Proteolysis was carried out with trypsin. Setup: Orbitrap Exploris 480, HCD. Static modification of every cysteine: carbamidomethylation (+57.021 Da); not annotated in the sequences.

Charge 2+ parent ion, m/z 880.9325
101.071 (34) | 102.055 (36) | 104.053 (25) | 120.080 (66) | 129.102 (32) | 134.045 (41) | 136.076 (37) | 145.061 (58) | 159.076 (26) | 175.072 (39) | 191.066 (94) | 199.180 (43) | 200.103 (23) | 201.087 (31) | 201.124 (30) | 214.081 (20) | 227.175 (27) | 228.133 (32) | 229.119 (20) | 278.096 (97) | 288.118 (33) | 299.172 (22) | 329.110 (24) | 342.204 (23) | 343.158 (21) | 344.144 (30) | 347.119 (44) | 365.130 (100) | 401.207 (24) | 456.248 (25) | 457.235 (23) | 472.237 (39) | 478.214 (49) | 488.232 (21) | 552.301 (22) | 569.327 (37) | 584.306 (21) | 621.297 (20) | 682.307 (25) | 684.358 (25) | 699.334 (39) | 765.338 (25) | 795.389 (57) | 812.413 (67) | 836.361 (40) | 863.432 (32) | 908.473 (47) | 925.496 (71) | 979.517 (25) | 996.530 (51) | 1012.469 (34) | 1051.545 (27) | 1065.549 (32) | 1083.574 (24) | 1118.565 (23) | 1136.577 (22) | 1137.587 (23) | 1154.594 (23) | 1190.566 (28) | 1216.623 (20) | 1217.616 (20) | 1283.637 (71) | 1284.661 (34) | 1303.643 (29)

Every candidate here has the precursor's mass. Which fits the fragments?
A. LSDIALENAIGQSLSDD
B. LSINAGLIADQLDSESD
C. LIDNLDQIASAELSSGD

C.

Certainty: 0.99
Identified fragments:
101.071	immonium Q
102.055	immonium E
134.045	y1
145.061	internal-SG
159.076	internal-AS
175.072	internal-SS
191.066	y2
199.180	a2
201.087	internal-AE
201.124	internal-LS
227.175	b2
228.133	internal-NL
229.119	internal-ID
278.096	y3
288.118	internal-SAE
342.204	b3
343.158	internal-IDN
347.119	y4-H2O
365.130	y4
456.248	b4
478.214	y5
552.301	b5-NH3
569.327	b5
684.358	b6
765.338	y8
795.389	b7-NH3
812.413	b7
836.361	y9
908.473	b8-NH3
925.496	b8
979.517	b9-NH3
996.530	b9
1065.549	b10-H2O
1083.574	b10
1136.577	b11-H2O
1137.587	b11-NH3
1154.594	b11
1283.637	b12